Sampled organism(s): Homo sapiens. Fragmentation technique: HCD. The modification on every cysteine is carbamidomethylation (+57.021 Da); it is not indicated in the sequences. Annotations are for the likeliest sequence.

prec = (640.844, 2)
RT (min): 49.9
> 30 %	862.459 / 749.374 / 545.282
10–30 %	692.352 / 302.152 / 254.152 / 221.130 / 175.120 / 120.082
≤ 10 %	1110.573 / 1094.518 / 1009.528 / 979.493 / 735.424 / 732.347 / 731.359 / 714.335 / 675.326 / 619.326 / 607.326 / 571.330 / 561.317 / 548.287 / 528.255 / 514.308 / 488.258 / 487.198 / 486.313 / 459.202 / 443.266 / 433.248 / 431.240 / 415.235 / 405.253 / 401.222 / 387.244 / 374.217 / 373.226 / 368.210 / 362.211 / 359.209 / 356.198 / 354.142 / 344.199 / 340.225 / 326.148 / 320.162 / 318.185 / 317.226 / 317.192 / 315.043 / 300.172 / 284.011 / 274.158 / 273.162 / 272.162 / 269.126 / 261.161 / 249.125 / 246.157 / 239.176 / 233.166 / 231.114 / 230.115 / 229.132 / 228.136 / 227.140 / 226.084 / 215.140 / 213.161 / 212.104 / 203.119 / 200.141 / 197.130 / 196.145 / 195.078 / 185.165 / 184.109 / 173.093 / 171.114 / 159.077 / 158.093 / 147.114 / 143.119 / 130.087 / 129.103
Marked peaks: y8 (749.374), y6 (545.282), y9 (862.459), y7 (692.352), Imm-F (120.082), internal TF-28 (221.130), b3-18 (254.152), internal ATF-18 (302.152), y1 (175.120), y10 (1009.528), b2 (171.114), internal TF (249.125), b4-18 (401.222), b3 (272.162), a2 (143.119), y5 (488.258), internal FL-28 (233.166), internal TFL-18 (344.199), internal FL (261.161), y8-17 (732.347), y11 (1110.573), internal ATF (320.162), internal TF-18 (231.114), internal TFL (362.211), internal AT (173.093), y1-17 (158.093), internal ATFL (433.248), b5-18 (514.308), y3 (317.192), y6-17 (528.255), internal FLG (318.185), y2 (246.157), b6-18 (571.330), y7-17 (675.326), y2-17 (229.132), y4 (431.240), y3-17 (300.172)
Hits:
  VATFLGFGGNAAR, probability 99%
Modified residues: none
Theoretical neutral mass: 1279.6673 Da
Backbone bonds with an ion: 11 of 12
From protein: Ectonucleoside triphosphate diphosphohydrolase 4 (ENTPD4, Q9Y227)
Species: Homo sapiens
Measured neutral mass: 1279.673 Da